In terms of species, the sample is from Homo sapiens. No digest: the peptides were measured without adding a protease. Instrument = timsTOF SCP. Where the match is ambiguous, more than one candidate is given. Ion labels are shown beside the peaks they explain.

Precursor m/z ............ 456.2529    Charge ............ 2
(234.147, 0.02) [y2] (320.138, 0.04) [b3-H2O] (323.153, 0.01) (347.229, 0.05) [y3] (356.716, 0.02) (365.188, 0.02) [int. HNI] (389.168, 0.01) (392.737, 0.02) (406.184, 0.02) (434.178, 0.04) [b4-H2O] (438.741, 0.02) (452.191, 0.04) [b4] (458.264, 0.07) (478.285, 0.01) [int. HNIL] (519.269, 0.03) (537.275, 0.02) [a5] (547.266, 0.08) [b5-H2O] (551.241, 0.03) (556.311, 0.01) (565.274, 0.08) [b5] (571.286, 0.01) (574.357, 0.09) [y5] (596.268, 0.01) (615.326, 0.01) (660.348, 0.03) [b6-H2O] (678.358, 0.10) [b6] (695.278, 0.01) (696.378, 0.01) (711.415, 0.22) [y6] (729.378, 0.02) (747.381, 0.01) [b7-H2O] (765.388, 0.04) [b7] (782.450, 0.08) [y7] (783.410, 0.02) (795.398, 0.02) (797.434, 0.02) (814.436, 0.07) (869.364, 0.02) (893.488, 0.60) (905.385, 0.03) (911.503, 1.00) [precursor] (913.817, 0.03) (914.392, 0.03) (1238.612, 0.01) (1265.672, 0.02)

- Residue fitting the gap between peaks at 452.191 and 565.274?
  The difference is 113.083, which corresponds to leucine or isoleucine (L/I), residue mass 113.084.

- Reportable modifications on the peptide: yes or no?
  Modifications to report: none.

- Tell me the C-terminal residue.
  Lysine, written K.

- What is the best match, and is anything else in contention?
  EAHNILSK (prob. 0.99)

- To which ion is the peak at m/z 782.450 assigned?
  The peak at m/z 782.450 is assigned to y7, which represents the last 7 residues (AHNILSK), charge 1+.

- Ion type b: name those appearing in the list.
  b4, b5, b6 and b7.

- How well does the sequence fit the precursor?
  The theoretical value, m/z 456.2509, yields a relative error of +4.4 ppm.